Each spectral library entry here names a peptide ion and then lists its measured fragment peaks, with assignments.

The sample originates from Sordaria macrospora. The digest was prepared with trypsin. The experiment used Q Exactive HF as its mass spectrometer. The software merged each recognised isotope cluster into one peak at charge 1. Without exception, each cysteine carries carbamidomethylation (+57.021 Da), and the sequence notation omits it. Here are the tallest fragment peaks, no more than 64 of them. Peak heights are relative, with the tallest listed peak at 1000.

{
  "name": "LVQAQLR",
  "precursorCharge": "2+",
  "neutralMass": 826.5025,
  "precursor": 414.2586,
  "peaks": {"70.0660": 168, "72.0816": [552, "imm(V)"], "72.0862": 19, "84.0452": [117, "imm(Q-NH3)"], "84.0817": 162, "86.0972": [1000, "imm(L/I)"], "101.0716": [189, "imm(Q)"], "110.0719": 193, "112.0876": [23, "imm(R-NH3)"], "115.0873": 22, "120.0813": 19, "129.1027": 222, "130.0659": 39, "130.0868": 90, "136.0765": 66, "143.0815": 37, "143.1183": 102, "144.0663": 39, "147.1132": 128, "155.0818": 38, "158.0931": [65, "y_1-NH3"], "159.0921": 46, "171.1141": 32, "175.1196": [338, "y_1"], "183.0772": 22, "183.1132": 44, "185.0934": 19, "185.1654": [971, "a_2"], "193.1090": 39, "200.1041": [34, "int QA"], "201.1243": 37, "211.1081": 18, "213.1607": [192, "b_2"], "215.1403": 18, "222.3142": 20, "226.1189": 100, "228.1336": [46, "int VQ"], "254.1144": 114, "256.1655": 21, "269.1075": 18, "271.1767": [44, "y_2-NH3"], "271.6881": 51, "280.1631": 46, "288.2030": [95, "y_2"], "300.1548": 32, "311.1353": 64, "341.2194": [37, "b_3"], "344.9777": 48, "399.2396": [18, "y_3-NH3"], "405.2228": 18, "416.2615": [68, "y_3"], "461.2491": 51, "486.2640": 22, "487.3001": [315, "y_4"], "559.3152": 18, "573.3360": 82, "581.2947": 23, "597.3465": 317, "597.3509": 72, "598.3319": [133, "y_5-NH3"], "615.3584": [962, "y_5"], "714.4247": [93, "y_6"], "745.4360": 24, "826.4454": 402}
}
How sure: 0.99

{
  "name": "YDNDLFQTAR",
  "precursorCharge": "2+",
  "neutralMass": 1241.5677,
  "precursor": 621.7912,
  "peaks": {"86.0972": [371, "imm(L/I)"], "87.0560": [53, "imm(N)"], "88.0402": [45, "imm(D)"], "101.0717": [50, "imm(Q)"], "102.0556": 75, "110.0719": 70, "120.0812": [115, "imm(F)"], "129.1027": 216, "130.0869": 63, "133.0437": 39, "136.0761": [1000, "imm(Y)"], "147.1132": 144, "156.0770": 59, "158.0928": [47, "y_1-NH3"], "159.0923": 51, "175.1196": [219, "y_1"], "181.0616": 91, "187.0715": 49, "187.1447": 46, "199.0716": 51, "199.1810": 65, "201.1245": 58, "207.1128": 64, "213.1601": 80, "215.1399": 78, "216.0984": 44, "217.0826": 202, "225.0998": 102, "228.1352": 91, "229.1164": 41, "230.0779": [121, "int DN"], "233.0927": 166, "244.0943": 48, "245.0771": 101, "246.1569": [74, "y_2"], "251.1033": [241, "a_2"], "275.2087": 51, "279.0984": [260, "b_2"], "286.1419": 46, "292.1288": 40, "293.1130": 41, "343.1620": [87, "int NDL"], "345.1052": [86, "int DND"], "347.2021": [154, "y_3"], "393.2260": 192, "413.1656": 38, "457.2537": [69, "y_4-H2O"], "475.2650": [270, "y_4"], "508.1683": [126, "b_4"], "576.2327": 54, "604.3109": 91, "735.4173": [325, "y_6"], "842.4261": 48, "845.4763": 112, "850.4456": [184, "y_7"], "870.4376": 95, "947.4515": 38, "964.4871": [328, "y_8"], "983.5212": 60, "1059.6052": 79, "1062.4806": [39, "y_9-NH3"], "1079.5137": [226, "y_9"], "1090.4965": 56, "1223.6344": 41}
}
How sure: 0.99

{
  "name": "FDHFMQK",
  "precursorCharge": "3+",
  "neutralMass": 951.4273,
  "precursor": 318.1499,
  "peaks": {"70.0659": 49, "72.0816": 123, "74.0608": [21, "y_1++"], "84.0451": [60, "imm(Q-NH3)"], "84.0815": [167, "imm(K-NH3)"], "86.0972": 125, "88.0400": [17, "imm(D)"], "101.0715": [58, "imm(Q)"], "102.0555": 12, "103.0548": 47, "104.0532": [32, "imm(M)"], "110.0718": [118, "imm(H)"], "120.0812": [1000, "imm(F)"], "129.1026": [221, "y_1-H2O"], "130.0867": [89, "y_1-NH3"], "136.0760": 55, "147.1131": [124, "y_1"], "156.0772": 44, "157.1341": 10, "165.0237": 96, "166.0619": 10, "171.1497": 29, "175.1192": 34, "183.0348": 27, "185.1656": 25, "186.5872": 10, "195.1137": 13, "201.1235": 25, "203.1186": 18, "204.0273": 13, "208.0731": 10, "221.1289": 40, "222.1246": 11, "225.0991": [57, "int DH-CO"], "235.0834": 26, "236.0667": 42, "239.1502": 16, "240.1349": 51, "253.0936": [252, "int DH"], "257.1637": [36, "y_2-H2O"], "258.1447": [81, "y_2-NH3"], "259.0107": 100, "275.1717": [32, "y_2"], "277.0219": 30, "285.1360": [31, "int HF"], "337.1604": [20, "y_5-NH3++"], "371.1732": 13, "382.1508": [47, "b_3-H2O"], "389.2398": 22, "400.1620": [217, "b_3"], "406.2128": [35, "y_3"], "472.2821": 13, "513.1930": 12, "531.2036": [37, "int DHFM"], "548.2321": 13, "553.2804": [70, "y_4"], "602.2723": 23, "690.3405": [66, "y_5"], "770.3305": 24, "787.3514": [56, "y_6-H2O"], "805.3667": [87, "y_6"]}
}
How sure: 0.99

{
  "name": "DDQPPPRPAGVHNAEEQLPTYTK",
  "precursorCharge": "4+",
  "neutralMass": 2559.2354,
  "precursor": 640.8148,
  "peaks": {"185.0561": 239, "187.0726": 61, "203.0668": [228, "a_2"], "205.0829": 78, "217.0820": 62, "231.0616": [335, "b_2"], "248.0882": 175, "248.1604": [141, "y_2"], "293.1136": 79, "359.1195": [132, "b_3"], "403.1463": 84, "411.2236": [113, "y_3"], "576.3135": 95, "578.2728": 64, "591.3156": [61, "y_5-H2O"], "596.3074": 58, "609.3264": [625, "y_5"], "675.3877": 296, "676.8439": 65, "691.3612": 149, "692.3411": 61, "722.4083": [78, "y_6"], "744.4146": 67, "762.4074": 58, "771.7306": 57, "772.4566": 72, "790.4322": 104, "797.4061": 113, "812.4503": 76, "881.5079": 73, "891.4629": 56, "892.4482": 56, "909.5049": 165, "926.4943": 122, "979.5074": [146, "y_8"], "997.5356": 84, "1023.5468": 213, "1077.5066": 102, "1094.5876": 146, "1108.5526": [97, "y_9"], "1126.5725": 56, "1179.5951": [63, "y_10"], "1180.5826": 59, "1205.6115": 74, "1223.6240": 108, "1255.6143": 70, "1280.6410": 414, "1293.6230": [88, "y_11"], "1384.6635": 75, "1430.6901": [69, "y_12"], "1463.7074": 189, "1480.7333": 407, "1591.7697": 130, "1594.8208": 204, "1787.8982": 57, "1802.9591": 202, "1838.8622": 58, "1857.9401": 692, "1923.9357": 183, "2008.0295": [130, "y_18"], "2089.0449": 76, "2105.0796": [614, "y_19"], "2185.1182": [191, "y_20-NH3"], "2202.1316": [1000, "y_20"]}
}
How sure: 0.99